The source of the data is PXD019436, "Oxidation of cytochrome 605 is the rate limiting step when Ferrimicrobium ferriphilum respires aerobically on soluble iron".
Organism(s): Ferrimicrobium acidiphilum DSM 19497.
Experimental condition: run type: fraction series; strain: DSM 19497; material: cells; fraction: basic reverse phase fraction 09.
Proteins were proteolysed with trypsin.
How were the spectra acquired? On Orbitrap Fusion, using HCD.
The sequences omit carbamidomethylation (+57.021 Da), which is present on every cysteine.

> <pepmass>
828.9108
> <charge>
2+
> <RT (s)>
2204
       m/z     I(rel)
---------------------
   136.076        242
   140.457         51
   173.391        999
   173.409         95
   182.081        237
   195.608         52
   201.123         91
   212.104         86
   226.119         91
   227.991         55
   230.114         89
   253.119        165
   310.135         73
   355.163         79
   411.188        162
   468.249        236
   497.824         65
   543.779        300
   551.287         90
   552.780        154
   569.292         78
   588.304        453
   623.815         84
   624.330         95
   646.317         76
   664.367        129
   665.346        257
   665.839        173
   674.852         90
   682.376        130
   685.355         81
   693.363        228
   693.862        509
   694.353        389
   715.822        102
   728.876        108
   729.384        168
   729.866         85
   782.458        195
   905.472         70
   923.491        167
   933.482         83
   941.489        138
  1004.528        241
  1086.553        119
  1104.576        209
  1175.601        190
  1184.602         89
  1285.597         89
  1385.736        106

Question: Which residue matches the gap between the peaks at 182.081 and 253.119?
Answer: The spacing of 71.038 matches alanine (A), whose residue mass is 71.037.

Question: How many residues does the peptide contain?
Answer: Peptide length = 17 residues.

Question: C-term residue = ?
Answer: Tyrosine, Y.

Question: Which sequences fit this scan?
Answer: APADITIGTTYAATGAY
P(correct): 0.99
Other candidates: -

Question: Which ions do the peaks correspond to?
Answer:
imm Y	136.076
y(1)	182.081
ATG-H2O internal	212.104
ATG internal	230.114
y(2)	253.119
y(3)	310.135
b(4)	355.163
y(4)	411.188
b(5)	468.249
b(6)-H2O	551.287
b(6)	569.292
b(7)-H2O	664.367
b(7)	682.376
b(10)-H2O	923.491
b(10)	941.489
b(11)-H2O	1086.553
b(11)	1104.576
b(12)	1175.601

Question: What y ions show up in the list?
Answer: y1, y2, y3 and y4.

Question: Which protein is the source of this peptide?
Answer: Leucine-specific-binding protein (livK, A0A0D8FQH3), residues 39 to 55.

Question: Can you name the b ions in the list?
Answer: b4, b5, b6, b7, b10, b11 and b12.